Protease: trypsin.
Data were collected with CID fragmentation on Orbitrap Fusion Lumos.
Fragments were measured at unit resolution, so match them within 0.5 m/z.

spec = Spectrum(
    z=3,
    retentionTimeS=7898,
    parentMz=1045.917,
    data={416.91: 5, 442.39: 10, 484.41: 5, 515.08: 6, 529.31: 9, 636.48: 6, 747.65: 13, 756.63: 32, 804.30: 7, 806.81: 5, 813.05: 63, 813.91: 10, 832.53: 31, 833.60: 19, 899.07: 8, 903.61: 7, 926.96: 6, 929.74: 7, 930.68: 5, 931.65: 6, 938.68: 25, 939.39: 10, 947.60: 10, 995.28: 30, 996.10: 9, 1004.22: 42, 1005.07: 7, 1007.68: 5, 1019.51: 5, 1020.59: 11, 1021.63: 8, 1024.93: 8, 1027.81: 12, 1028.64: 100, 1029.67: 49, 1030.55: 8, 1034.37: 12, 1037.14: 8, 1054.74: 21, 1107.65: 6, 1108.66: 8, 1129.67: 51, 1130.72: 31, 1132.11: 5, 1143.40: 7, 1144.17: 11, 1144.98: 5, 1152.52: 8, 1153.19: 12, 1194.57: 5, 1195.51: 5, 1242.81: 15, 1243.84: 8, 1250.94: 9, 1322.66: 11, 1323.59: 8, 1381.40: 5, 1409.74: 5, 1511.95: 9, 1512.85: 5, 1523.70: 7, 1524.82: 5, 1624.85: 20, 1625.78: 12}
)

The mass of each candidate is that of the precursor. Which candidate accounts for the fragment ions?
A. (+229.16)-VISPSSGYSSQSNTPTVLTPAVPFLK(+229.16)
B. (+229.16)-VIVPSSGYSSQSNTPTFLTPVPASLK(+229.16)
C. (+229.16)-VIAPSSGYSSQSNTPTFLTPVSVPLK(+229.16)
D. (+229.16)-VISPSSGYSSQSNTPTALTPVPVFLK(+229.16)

(+229.16)-VISPSSGYSSQSNTPTALTPVPVFLK(+229.16), option D. Compare the matched b and y ions: 16 for A, 1 for B, 3 for C and 20 for D.

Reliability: 0.99
Annotated peaks: 636.48 [y3]; 832.53 [y5]; 416.91 [y5^2]; 931.65 [y6]; 1028.64 [y7]; 1129.67 [y8]; 1242.81 [y9]; 1511.95 [y12]; 756.63 [y12^2]; 442.39 [b2]; 529.31 [b3]; 1020.59 [b8]; 1107.65 [b9]; 1194.57 [b10]; 1322.66 [b11]; 1409.74 [b12]; 1523.70 [b13]; 1624.85 [b14]; 813.05 [b14^2]; 947.60 [b17^2]; 1004.22 [b18^2]; 1054.74 [b19^2]; 1152.52 [b21^2]; 1250.94 [b23^2]; 938.68 [b17-18^2]; 995.28 [b18-18^2]; 833.60 [y5+i]; 1021.63 [b8+i]; 1029.67 [y7+i]; 1130.72 [y8+i]; 1243.84 [y9+i]; 1323.59 [b11+i]; 1512.85 [y12+i]; 1524.82 [b13+i]; 1625.78 [b14+i]